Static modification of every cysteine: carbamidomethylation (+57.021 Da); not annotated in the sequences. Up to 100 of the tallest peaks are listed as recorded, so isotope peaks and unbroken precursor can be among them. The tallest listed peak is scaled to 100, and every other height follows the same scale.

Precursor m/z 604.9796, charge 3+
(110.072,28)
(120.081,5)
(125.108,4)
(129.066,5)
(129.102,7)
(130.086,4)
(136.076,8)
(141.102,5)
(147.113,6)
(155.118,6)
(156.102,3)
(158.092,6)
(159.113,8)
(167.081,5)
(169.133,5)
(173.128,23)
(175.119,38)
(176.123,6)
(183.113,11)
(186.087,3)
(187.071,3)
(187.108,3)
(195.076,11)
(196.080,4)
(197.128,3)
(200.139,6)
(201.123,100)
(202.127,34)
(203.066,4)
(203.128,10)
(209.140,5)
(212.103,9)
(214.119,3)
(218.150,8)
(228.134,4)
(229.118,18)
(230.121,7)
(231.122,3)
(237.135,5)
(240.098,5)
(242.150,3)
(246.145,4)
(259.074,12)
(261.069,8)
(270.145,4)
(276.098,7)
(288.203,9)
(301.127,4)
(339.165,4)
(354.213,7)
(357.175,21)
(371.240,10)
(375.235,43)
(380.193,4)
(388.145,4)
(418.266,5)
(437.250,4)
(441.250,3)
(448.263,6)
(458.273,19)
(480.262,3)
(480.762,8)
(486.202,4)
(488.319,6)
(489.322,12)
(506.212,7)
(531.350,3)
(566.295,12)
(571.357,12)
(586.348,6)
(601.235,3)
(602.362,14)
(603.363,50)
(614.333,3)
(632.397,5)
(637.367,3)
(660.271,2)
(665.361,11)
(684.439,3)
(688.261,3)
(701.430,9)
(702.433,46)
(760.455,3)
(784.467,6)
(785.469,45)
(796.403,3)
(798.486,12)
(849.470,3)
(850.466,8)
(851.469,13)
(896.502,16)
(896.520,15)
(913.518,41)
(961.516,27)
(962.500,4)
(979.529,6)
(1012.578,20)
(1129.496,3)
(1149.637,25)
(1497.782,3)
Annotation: [(175.12, "y1"), (371.24, "y3"), (458.27, "y4"), (571.36, "y5"), (684.44, "y6"), (798.49, "y7"), (913.52, "y8"), (1012.58, "y9"), (1149.64, "y10"), (1497.78, "y13"), (201.12, "b2"), (1129.50, "b10"), (158.09, "y1-NH3"), (354.21, "y3-NH3"), (441.25, "y4-NH3"), (183.11, "b2-H2O"), (173.13, "a2"), (388.15, "internal-SDAN"), (110.07, "imm(H)"), (136.08, "imm(Y)"), (176.12, "y1 iso1"), (202.13, "b2 iso1"), (203.13, "b2 iso2")]
Possible peptides: {"LSDANYHVN[Deamidated]NLLSPVR": "95%"}
Modifications: deamidation on N9 | Chemical formula: C79H125N23O26 | Calculated monoisotopic mass: 1811.9166 Da | Precursor error: +0.2 ppm | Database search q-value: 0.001 | Observed mass: 1811.917 Da | Residues the ladder does not order: L1-S2, A4-Y6, P14-V15

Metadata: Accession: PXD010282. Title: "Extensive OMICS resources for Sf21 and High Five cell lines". Species listed for the study: Spodoptera frugiperda and Trichoplusia ni. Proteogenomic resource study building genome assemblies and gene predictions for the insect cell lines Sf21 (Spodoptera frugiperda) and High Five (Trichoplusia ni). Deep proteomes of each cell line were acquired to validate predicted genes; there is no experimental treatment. Recorded for this sample: strain: Sf21; material: cells; extract: tryptic peptides, high pH reversed-phase prefractionated; method: MaxQuant Andromeda peak list, HCD FTMS. Proteolysis was carried out with trypsin. Multiply charged fragments may be listed at their singly charged m/z, since the data were charge-deconvoluted.